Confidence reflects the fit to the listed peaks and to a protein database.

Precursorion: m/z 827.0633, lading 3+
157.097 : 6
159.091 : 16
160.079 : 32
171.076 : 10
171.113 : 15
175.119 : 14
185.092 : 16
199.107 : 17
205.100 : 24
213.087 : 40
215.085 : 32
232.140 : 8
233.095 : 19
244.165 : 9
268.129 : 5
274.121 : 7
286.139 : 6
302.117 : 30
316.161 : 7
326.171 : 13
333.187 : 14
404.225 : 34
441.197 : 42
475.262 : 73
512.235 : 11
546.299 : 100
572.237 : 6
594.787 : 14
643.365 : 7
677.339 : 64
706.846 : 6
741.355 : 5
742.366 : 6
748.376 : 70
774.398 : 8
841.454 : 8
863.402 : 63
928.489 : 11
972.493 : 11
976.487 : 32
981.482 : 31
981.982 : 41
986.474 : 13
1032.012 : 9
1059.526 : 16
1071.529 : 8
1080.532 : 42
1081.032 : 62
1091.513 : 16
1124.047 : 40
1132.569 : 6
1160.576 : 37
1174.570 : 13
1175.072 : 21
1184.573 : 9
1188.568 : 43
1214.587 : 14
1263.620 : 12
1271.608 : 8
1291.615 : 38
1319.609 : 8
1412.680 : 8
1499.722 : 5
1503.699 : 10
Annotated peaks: internal SP-CO = 157.097, internal PT-CO = 171.113, y1 = 175.119, internal SP = 185.092, internal PT = 199.107, a2 = 205.100, internal PD = 213.087, b2-H2O = 215.085, y2 = 232.140, b2 = 233.095, internal TSP-H2O = 268.129, internal AMA = 274.121, internal TSP = 286.139, b3-H2O = 302.117, y3-NH3 = 316.161, internal PDL = 326.171, y3 = 333.187, y4 = 404.225, internal PDLD = 441.197, y5 = 475.262, internal PDLDA = 512.235, y6 = 546.299, y12^2 = 594.787, y7 = 677.339, y8 = 748.376, internal PIRFEM = 774.398, y9 = 863.402, y10 = 976.487, y18^2 = 981.482, y18^2 M+1 = 981.982, y19^2 = 1032.012, y20-H2O^2 = 1071.529, y20^2 = 1080.532, y20^2 M+1 = 1081.032, y11 = 1091.513, y21^2 = 1124.047, b10 = 1160.576, y22^2 = 1174.570, y22^2 M+1 = 1175.072, y12 = 1188.568, a11 = 1263.620, b11 = 1291.615, y13 = 1319.609, b13 = 1503.699
Match: MTSPTPIRFEMPDLDAMAAATGR
Posterior probability: 99%
PTMs: none
Theoretical neutral mass: 2478.1705 Da
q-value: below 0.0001
Organism: Ruegeria pomeroyi
Observed mass: 2478.168 Da

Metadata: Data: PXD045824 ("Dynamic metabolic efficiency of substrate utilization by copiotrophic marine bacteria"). Species listed for the study: Alteromonas macleodii and Ruegeria pomeroyi DSS-3. Recorded for this sample: strain: DSS-3; material: cells; medium: glucose + acetate. Proteolysis was carried out with trypsin. Tandem mass spectra were obtained on Orbitrap Fusion.